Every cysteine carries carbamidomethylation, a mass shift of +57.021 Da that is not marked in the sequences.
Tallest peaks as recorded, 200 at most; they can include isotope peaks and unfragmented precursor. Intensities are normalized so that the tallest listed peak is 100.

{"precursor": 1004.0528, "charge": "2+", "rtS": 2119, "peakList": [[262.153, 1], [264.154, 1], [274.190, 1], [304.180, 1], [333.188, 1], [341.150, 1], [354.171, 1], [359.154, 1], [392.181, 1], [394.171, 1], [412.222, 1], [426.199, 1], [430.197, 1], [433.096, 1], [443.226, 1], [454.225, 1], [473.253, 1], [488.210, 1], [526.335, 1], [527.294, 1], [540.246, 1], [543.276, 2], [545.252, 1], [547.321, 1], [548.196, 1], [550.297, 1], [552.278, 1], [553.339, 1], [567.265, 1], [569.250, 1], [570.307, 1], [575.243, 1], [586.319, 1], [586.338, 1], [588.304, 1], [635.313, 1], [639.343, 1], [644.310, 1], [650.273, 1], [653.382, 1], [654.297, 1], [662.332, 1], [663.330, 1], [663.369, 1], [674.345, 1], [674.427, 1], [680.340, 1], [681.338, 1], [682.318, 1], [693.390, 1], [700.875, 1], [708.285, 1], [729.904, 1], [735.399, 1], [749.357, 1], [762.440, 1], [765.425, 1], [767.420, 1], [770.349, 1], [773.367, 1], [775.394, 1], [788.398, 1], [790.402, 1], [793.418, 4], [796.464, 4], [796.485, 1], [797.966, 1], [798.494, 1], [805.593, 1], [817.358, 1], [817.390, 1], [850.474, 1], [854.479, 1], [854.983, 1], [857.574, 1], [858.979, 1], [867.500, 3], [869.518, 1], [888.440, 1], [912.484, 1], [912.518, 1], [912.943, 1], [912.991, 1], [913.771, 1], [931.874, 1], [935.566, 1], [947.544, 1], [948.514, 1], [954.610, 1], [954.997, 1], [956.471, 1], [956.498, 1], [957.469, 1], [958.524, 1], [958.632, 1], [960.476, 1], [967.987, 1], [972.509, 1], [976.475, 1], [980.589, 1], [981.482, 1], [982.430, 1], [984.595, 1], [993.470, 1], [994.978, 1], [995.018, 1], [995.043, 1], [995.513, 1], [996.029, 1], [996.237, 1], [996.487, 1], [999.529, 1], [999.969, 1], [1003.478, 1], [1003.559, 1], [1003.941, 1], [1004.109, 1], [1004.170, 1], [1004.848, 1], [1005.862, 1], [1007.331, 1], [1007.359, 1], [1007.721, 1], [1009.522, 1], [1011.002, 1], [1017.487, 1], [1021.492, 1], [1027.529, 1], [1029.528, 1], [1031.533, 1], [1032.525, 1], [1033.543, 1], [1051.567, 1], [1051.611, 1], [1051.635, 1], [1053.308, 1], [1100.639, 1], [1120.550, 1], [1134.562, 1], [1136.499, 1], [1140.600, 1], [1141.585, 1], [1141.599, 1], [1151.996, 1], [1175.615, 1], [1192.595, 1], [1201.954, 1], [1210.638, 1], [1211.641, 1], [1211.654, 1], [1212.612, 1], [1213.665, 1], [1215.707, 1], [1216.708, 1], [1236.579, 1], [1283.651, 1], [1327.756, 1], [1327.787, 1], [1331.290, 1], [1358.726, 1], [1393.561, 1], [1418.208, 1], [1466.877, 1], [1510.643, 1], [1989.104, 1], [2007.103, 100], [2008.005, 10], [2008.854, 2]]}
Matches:
#1 IADDKHLYALAPIPSQVR (high, 90%)
Mods: none | Elemental formula: C91H147N25O26 | Monoisotopic mass: 2006.0949 Da | Intensity explained: 69% | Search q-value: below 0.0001 | Measured neutral mass: 2006.091 Da | Order taken from the database: I1-D3, D4-K5, P12-I13, P14-Q16, V17-R18
Marked peaks:
274.190 y2+
586.338 y5+
796.464 y7+
867.500 y8+
980.589 y9+
1051.611 y10+
1327.787 y12+
854.479 y15++
543.276 b5+
680.340 b6+
793.418 b7+
956.471 b8+
1027.529 b9+
1140.600 b10+
1211.641 b11+
850.474 y8-NH3+
662.332 b6-H2O+
1009.522 b9-H2O+
765.425 a7+
999.529 a9+
995.043 parent-H2O++
2007.103 parent+
681.338 b6+ 13C
854.983 y15++ 13C
1141.599 b10+ 13C
Probably mixed in: LANGSIDYVVSTNQNVASR [z=2] - y3+ 333.188, b5+ 443.226, y7+ 788.398, y9+ 976.475

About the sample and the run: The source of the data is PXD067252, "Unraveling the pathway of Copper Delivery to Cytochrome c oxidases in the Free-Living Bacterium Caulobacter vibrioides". Sample organism: Caulobacter vibrioides NA1000. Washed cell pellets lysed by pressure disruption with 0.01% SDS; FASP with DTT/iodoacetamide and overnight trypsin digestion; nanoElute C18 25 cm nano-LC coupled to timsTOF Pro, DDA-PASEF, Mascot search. The sample: strain: NA1000; material: whole cells. Proteolysis was carried out with trypsin. The instrument was timsTOF Pro.